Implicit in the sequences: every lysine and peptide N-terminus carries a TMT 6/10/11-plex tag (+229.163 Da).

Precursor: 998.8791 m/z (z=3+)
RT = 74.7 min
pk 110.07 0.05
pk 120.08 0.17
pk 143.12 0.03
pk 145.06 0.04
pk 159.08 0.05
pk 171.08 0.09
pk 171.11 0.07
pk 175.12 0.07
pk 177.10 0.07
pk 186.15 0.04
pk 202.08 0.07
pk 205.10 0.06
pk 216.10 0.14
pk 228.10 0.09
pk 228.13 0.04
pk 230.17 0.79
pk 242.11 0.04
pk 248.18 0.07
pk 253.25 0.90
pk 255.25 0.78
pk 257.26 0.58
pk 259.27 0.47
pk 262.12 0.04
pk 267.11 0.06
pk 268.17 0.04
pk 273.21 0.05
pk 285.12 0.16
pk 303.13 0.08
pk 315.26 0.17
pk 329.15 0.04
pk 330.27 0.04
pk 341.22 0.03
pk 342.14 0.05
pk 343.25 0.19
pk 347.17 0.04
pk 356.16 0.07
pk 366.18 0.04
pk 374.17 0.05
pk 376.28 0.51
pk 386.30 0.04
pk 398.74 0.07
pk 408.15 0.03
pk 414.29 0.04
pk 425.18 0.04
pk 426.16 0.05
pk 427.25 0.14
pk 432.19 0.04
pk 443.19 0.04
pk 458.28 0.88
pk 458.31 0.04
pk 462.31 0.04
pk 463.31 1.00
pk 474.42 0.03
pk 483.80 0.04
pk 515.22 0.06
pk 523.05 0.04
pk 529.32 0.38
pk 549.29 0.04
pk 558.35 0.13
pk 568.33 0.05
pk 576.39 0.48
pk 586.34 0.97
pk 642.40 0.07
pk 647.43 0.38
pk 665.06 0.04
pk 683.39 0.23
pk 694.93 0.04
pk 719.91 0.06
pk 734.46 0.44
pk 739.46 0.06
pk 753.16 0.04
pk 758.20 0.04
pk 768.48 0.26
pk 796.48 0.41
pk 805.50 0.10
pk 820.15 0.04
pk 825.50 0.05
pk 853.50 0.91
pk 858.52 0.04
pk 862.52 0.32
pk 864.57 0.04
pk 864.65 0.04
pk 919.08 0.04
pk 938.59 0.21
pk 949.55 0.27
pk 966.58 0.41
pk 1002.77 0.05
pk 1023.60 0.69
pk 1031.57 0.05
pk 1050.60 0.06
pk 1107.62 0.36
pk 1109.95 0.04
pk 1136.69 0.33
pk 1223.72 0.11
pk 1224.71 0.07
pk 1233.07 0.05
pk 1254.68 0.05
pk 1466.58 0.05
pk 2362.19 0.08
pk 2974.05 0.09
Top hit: LDQPLGLGLSNTGTSGFGTSGASAISK
Match probability: 0.99
Modified residues: only the fixed ones | Calculated mass: 2993.6075 Da | Explained intensity: 67% | Source protein: RanBD1 domain-containing protein (KIW84_077119, A0A9D4W018) | Taxon: Pisum sativum
Peak annotations:
mz,ion
120.08,Imm-F
143.12,int(LG-CO)
145.06,int(SG)
159.08,int(TG)
171.11,int(LG)
177.10,int(GF-CO)
202.08,int(SN)
205.10,int(GF)
216.10,int(NT)
228.13,int(GLG)
230.17,cleaved tag
262.12,int(GFG)
268.17,int(PLG)
285.12,int(SNT-H2O)
303.13,int(SNT)
315.26,a1
341.22,int(LGLG)
343.25,b1
374.17,int(NTGT)
376.28,y1
458.28,b2
463.31,y2
558.35,a3
568.33,b3-H2O
576.39,y3
586.34,b3
647.43,y4
683.39,b4
734.46,y5
768.48,a5
796.48,b5
805.50,y6
825.50,a6
853.50,b6
862.52,y7
938.59,a7
949.55,y8
966.58,b7
1023.60,b8
1050.60,y9
1107.62,y10
1136.69,b9
1223.72,b10
1254.68,y11

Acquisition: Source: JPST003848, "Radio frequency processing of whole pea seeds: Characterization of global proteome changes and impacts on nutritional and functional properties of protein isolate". Species: Lathyrus oleraceus subsp. oleraceus. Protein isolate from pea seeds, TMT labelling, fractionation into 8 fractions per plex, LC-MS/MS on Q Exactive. The sample: material: seed protein isolate. The peptides result from digestion with trypsin. The experiment used Q Exactive as its mass spectrometer.